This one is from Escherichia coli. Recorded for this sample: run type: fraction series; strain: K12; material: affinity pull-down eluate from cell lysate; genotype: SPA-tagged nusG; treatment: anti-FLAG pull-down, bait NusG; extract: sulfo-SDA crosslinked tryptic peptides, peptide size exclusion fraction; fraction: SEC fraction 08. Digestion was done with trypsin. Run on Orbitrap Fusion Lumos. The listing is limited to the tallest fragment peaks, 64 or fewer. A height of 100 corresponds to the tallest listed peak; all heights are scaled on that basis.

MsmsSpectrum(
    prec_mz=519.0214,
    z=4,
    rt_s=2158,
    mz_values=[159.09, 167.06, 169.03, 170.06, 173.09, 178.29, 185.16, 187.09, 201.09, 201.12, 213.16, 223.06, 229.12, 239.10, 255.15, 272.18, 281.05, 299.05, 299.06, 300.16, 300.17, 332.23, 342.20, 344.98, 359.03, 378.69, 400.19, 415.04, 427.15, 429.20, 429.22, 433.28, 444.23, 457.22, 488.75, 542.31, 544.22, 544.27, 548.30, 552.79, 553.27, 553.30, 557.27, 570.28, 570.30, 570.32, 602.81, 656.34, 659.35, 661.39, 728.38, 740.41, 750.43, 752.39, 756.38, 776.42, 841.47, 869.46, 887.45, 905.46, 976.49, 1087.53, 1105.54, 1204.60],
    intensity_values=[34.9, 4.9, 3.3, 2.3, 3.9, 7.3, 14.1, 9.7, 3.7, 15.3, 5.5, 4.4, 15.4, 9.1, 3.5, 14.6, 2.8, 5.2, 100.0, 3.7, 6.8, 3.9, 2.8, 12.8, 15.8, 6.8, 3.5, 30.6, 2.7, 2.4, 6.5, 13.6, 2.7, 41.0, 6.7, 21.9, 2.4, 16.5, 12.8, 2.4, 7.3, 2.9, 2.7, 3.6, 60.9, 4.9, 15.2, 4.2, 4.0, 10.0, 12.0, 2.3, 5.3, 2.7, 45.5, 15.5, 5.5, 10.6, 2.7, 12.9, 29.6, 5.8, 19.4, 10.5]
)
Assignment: RENGLWIVEAEDIDTGKK
Confidence: near certain
Modifications: none; Molecular formula: C90H145N25O31; Precursor error: +1.3 ppm; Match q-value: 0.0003; Source protein: Aerobic glycerol-3-phosphate dehydrogenase (glpD, P13035); Protein positions: 177-194; Observed mass: 2072.056 Da; Order not fixed by the main ion series: R1-N3, G16-K18
Ions assigned: immonium W = 159.09 | EA-CO internal = 173.09 | IV-CO internal = 185.16 | EA internal = 201.09 | VE-CO internal = 201.12 | IV internal = 213.16 | VE internal = 229.12 | LW-CO internal = 272.18 | VEA internal = 300.16 | LW internal = 300.17 | y3 = 332.23 | IVE internal = 342.20 | b6++ = 378.69 | b3 = 400.19 | VEAE internal = 429.20 | a4 = 429.22 | y4 = 433.28 | y8-H2O++ = 444.23 | b4 = 457.22 | y9++ = 488.75 | a5 = 542.31 | y10-H2O++ = 544.27 | y5 = 548.30 | y10++ = 553.27 | b5 = 570.30 | y11++ = 602.81 | y12++ = 659.35 | y6 = 661.39 | a6 = 728.38 | y13++ = 752.39 | b6 = 756.38 | y7 = 776.42 | a7 = 841.47 | b7 = 869.46 | y8-H2O = 887.45 | y8 = 905.46 | y9 = 976.49 | y10-H2O = 1087.53 | y10 = 1105.54 | y11 = 1204.60